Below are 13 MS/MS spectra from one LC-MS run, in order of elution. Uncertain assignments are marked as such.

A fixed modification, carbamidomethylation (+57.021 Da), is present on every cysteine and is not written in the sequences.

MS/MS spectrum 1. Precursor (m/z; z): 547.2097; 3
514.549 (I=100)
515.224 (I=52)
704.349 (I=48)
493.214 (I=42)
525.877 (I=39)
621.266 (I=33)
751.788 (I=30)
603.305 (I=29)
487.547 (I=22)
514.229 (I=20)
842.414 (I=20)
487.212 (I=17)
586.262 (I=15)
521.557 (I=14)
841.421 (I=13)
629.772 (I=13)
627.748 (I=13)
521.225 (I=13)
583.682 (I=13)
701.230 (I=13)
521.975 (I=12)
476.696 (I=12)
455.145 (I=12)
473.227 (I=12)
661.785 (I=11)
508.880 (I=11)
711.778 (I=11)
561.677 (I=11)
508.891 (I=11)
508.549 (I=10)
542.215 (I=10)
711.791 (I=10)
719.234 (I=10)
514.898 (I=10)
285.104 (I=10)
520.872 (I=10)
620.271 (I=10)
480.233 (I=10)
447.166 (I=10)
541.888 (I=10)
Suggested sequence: HM[Oxidation]SS[Phospho]MEHTEEGLR, 50% / HM[Oxidation]S[Phospho]SMEHTEEGLR, 40% / HMS[Phospho]SM[Oxidation]EHTEEGLR, 5%
The peaks do not settle the modification site.
Fragment annotation for the leading candidate: parent-H3PO4+++ = 514.549, y6 = 704.349, parent-CH4SO+++ = 525.877, y12++ = 751.788, y5 = 603.305, y7 = 841.421, b9++ = 583.682, b6-H3PO4 = 701.230, b2 = 285.104

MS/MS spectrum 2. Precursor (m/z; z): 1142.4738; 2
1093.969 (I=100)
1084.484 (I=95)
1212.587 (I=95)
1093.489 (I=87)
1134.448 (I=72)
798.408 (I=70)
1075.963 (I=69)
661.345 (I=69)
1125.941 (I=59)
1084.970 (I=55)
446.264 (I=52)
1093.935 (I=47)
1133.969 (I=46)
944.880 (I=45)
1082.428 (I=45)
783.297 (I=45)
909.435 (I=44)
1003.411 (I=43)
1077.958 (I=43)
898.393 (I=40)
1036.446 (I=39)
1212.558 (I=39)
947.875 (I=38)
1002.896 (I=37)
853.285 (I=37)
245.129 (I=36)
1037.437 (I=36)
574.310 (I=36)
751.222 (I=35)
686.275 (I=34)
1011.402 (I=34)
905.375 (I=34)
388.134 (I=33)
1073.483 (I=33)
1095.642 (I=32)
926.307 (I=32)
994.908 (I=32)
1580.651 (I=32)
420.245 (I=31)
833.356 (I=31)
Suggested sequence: MLENTDNSS[Phospho]PSTEHSQGLEK, 85%
PTMs: phosphorylation on S9
Fragment annotation: y11 = 1212.587, parent-H3PO4++ = 1093.489, y7 = 798.408, y6 = 661.345, y4 = 446.264, parent-NH3++ = 1133.969, y8-H2O = 909.435, b2 = 245.129, y5 = 574.310, b6-H2O = 686.275, y18-H2O++ = 1011.402, b8 = 905.375, y14 = 1580.651

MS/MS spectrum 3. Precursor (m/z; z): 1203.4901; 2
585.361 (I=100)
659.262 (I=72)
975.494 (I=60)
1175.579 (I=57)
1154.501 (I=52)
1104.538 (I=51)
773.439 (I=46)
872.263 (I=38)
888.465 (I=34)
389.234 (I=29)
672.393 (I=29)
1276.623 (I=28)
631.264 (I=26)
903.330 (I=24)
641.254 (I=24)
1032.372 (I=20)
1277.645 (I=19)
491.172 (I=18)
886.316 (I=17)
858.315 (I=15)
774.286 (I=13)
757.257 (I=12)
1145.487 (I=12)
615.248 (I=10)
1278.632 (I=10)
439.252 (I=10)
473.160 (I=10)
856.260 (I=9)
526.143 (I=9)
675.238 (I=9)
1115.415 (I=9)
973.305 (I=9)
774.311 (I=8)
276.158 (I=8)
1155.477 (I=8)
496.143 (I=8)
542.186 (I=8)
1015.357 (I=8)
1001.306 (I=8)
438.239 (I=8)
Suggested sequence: SSSNDS[Phospho]VDEETAESDTSPVLEK, 90% / S[Phospho]SSNDSVDEETAESDTSPVLEK, 5%
The peaks do not settle the modification site.
PTMs: phosphorylation on S6
Fragment annotation for the leading candidate: y5 = 585.361, b7-H3PO4 = 659.262, y9 = 975.494, y11 = 1175.579, parent-H3PO4++ = 1154.501, y10 = 1104.538, y7 = 773.439, b8 = 872.263, y8 = 888.465, y3 = 389.234, y6 = 672.393, y12 = 1276.623, b9-H3PO4 = 903.330, b10-H3PO4 = 1032.372, b5 = 491.172, b8-H3PO4 = 774.286, int(PVLE) = 439.252, b5-H2O = 473.160, a9 = 973.305, y2 = 276.158, int(NDS[Phospho]V) = 496.143, b9 = 1001.306

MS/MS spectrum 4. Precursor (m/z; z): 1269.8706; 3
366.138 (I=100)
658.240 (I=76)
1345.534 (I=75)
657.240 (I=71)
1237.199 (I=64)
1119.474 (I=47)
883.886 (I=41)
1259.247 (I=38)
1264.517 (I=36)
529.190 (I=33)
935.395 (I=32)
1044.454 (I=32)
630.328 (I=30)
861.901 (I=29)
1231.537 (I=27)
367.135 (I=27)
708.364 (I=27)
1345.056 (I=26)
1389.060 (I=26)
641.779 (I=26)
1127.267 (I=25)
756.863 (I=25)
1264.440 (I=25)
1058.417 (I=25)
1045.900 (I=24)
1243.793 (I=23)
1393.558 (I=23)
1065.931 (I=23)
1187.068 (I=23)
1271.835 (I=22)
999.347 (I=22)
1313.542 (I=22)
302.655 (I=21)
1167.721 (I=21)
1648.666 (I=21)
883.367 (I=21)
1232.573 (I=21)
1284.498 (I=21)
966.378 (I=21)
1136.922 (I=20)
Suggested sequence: unassigned

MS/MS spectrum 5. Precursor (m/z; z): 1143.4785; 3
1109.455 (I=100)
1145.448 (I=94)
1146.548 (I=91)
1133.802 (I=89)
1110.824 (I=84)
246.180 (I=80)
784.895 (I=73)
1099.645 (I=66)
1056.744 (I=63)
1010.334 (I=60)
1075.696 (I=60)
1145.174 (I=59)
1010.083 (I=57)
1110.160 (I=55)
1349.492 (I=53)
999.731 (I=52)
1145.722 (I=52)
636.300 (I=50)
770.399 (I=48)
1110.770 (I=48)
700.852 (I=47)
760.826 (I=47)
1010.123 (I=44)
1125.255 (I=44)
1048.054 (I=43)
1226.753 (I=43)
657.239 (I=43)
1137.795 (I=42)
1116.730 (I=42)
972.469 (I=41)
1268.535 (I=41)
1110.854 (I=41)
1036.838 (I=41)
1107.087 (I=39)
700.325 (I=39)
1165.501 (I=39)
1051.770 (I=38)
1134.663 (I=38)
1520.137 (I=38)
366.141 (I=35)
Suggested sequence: not identified

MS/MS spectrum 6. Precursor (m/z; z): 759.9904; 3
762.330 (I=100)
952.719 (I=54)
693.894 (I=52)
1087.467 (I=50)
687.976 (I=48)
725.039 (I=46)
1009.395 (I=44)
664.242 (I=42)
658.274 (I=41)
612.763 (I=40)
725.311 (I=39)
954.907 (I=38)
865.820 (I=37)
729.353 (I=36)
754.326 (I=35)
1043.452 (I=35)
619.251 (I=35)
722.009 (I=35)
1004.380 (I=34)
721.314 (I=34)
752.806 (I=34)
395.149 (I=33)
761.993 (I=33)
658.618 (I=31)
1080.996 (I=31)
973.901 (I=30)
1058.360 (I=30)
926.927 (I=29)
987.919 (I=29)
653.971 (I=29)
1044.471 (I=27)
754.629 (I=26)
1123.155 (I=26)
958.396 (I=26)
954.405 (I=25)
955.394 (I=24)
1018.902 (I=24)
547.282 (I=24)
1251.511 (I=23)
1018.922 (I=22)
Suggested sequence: unknown

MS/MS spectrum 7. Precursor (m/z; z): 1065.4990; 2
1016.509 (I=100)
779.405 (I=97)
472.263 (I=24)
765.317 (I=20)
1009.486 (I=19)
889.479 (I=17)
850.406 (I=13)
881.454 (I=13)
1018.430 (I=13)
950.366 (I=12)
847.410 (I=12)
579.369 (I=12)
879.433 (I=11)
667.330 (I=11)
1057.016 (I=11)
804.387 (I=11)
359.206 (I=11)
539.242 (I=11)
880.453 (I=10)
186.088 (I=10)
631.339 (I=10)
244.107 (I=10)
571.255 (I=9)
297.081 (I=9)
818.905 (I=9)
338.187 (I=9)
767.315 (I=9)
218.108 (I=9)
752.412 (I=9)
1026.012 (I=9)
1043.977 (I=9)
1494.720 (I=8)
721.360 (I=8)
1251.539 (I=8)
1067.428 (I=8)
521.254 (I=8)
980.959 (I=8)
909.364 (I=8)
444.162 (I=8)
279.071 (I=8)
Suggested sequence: KGS[Phospho]PVSEIGWETPPPESPR, 70% / KGSPVS[Phospho]EIGWETPPPESPR, 20%
The peaks do not settle the modification site.
Fragment annotation for the leading candidate: parent-H3PO4++ = 1016.509, y7 = 779.405, b7 = 765.317, y9 = 1009.486, y3 = 359.206, y8 = 880.453, int(GW) = 244.107, y13 = 1494.720

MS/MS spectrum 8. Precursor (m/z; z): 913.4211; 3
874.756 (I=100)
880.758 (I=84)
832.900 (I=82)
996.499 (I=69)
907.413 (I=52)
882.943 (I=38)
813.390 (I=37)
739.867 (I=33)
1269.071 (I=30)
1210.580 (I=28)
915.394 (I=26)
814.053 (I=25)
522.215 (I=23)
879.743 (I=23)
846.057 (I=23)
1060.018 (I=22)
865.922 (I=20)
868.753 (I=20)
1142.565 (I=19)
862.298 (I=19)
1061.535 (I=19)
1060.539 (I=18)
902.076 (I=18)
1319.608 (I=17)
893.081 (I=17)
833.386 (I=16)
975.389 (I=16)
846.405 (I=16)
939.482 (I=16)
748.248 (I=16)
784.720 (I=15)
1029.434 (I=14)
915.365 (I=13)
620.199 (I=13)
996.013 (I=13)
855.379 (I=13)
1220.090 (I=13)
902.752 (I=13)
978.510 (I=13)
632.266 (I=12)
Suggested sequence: TTSSY[Phospho]QNLVWSDHSQELHSPTLK, 35% / T[Phospho]TSSYQNLVWSDHSQELHSPTLK, 20% / TTS[Phospho]SYQNLVWSDHSQELHSPTLK, 15% / TTSS[Phospho]YQNLVWSDHSQELHSPTLK, 10%
The peaks do not settle the modification site.
Fragment annotation for the leading candidate: parent-H3PO4+++ = 880.758, y14++ = 832.900, parent-H2O+++ = 907.413, y13++ = 739.867, y22+++ = 879.743, y21+++ = 846.057, y18++ = 1060.018, b7 = 862.298, b8 = 975.389, b6 = 748.248, b5 = 620.199, y17++ = 996.013

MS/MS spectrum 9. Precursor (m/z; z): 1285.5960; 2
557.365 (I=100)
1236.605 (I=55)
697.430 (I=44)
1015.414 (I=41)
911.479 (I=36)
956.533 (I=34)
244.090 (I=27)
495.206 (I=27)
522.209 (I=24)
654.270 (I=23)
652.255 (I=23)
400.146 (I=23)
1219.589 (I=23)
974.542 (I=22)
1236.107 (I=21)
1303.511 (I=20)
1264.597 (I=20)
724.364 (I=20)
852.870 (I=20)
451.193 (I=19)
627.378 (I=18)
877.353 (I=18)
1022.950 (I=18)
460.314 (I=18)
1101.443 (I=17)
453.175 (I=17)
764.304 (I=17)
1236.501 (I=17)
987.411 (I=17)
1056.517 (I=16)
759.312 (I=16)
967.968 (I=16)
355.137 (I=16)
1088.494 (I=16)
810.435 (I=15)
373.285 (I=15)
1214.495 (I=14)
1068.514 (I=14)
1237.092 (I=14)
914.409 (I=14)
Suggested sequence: no reliable match

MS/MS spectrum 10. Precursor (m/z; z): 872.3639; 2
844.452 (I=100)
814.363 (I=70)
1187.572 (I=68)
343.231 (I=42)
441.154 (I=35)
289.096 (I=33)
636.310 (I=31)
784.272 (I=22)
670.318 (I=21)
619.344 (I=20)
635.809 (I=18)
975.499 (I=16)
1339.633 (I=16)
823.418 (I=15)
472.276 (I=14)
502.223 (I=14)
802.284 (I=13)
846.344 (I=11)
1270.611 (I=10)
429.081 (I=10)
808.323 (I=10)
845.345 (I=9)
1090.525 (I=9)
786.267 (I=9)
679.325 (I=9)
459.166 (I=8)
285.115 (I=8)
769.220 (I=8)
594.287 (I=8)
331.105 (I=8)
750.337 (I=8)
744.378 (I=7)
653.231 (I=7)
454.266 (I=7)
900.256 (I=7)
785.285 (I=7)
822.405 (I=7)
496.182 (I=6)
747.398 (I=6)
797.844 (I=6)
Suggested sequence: GACST[Phospho]PDMPQFEPVK, 98%
PTMs: phosphorylation on T5
Fragment annotation: y7 = 844.452, y10 = 1187.572, y3 = 343.231, b3 = 289.096, y5 = 619.344, y11-H3PO4++ = 635.809, y8 = 975.499, y4 = 472.276, b8-H3PO4 = 802.284, y11-H3PO4 = 1270.611, int(CST[Phospho]) = 429.081, y13++ = 808.323, y9 = 1090.525, y12-H3PO4++ = 679.325, b5-H3PO4 = 459.166, b7 = 769.220, y10++ = 594.287, y4-H2O = 454.266, b8 = 900.256, y6 = 747.398

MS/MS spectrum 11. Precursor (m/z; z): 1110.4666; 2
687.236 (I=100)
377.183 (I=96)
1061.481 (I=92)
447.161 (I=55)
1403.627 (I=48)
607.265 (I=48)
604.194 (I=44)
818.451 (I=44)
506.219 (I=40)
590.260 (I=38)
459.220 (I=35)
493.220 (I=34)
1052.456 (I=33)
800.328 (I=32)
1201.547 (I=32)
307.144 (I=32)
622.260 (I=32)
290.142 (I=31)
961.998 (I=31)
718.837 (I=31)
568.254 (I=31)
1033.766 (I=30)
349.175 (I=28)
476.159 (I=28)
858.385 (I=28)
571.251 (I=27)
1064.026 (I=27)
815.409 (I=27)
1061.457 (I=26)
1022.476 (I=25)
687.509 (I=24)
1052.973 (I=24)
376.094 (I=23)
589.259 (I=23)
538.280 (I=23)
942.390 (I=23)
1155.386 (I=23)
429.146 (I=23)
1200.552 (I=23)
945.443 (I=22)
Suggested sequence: [Gln->pyro-Glu]-QPS[Phospho]VETLDSPTGSHVEWCK, 95%
PTMs: cyclisation to pyroglutamate on the N-terminus and phosphorylation on S3
Fragment annotation: b6-H2O = 687.236, b4-H3PO4 = 377.183, parent-H3PO4++ = 1061.481, b6-H3PO4 = 607.265, b5 = 604.194, b5-H3PO4 = 506.219, y3 = 493.220, b7-H2O = 800.328, y10 M+1 = 1201.547, y2 = 307.144, y4 = 622.260, int(EWC) = 476.159, y6 = 858.385, b3 = 376.094, y10 = 1200.552, y7 = 945.443

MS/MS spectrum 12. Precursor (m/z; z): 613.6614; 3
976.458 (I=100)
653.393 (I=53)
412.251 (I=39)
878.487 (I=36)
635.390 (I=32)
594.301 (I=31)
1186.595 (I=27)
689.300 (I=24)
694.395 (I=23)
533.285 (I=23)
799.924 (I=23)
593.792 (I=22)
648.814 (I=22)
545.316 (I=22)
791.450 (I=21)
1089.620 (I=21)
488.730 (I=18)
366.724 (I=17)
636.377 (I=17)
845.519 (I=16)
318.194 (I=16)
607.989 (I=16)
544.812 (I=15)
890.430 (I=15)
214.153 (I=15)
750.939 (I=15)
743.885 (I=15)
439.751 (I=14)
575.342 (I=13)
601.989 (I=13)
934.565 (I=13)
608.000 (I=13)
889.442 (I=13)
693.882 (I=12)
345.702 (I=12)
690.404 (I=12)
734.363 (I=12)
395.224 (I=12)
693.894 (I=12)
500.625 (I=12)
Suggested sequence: QLLGLQPISTVS[Phospho]PLHR, 90%
PTMs: phosphorylation on S12
Fragment annotation: y8 = 976.458, b6 = 653.393, b4 = 412.251, y8-H3PO4 = 878.487, b6-H2O = 635.390, y10 = 1186.595, y5 = 689.300, y14+++ = 533.285, y10++ = 593.792, y11-H2O++ = 648.814, y7-H3PO4 = 791.450, y8++ = 488.730, b6-NH3 = 636.377, b8-H2O = 845.519, parent-NH3+++ = 607.989, y10-H3PO4++ = 544.812, a2 = 214.153, y8-H3PO4++ = 439.751, y7 = 889.442, y6-H3PO4++ = 345.702, y6-H3PO4 = 690.404, y13-NH3++ = 734.363, b4-NH3 = 395.224, y13-H3PO4++ = 693.894

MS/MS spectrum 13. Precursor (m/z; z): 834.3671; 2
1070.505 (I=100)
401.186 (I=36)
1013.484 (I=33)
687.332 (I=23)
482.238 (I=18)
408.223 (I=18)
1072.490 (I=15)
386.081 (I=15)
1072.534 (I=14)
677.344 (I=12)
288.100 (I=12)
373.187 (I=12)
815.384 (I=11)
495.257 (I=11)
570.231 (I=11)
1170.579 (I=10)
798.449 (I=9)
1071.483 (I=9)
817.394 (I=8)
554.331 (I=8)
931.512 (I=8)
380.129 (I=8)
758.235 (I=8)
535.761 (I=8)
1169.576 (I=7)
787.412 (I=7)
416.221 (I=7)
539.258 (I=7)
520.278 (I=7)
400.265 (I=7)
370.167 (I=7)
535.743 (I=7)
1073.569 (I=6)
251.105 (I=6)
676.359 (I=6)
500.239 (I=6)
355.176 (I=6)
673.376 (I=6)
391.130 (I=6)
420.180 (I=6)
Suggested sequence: MSS[Phospho]LVGPTQSFFMR, 60% / MS[Phospho]SLVGPTQSFFMR, 30%
The peaks do not settle the modification site.
Fragment annotation for the leading candidate: y9 = 1070.505, b4-H3PO4 = 401.186, y8 = 1013.484, y5 = 687.332, b3 = 386.081, b3-H3PO4 = 288.100, y6 = 815.384, y10 M+1 = 1170.579, y9++ = 535.761, y10 = 1169.576

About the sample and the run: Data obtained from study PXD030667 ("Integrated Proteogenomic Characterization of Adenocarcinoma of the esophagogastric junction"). The analysed material came from Homo sapiens. Protease: trypsin. Data acquired on autoflex.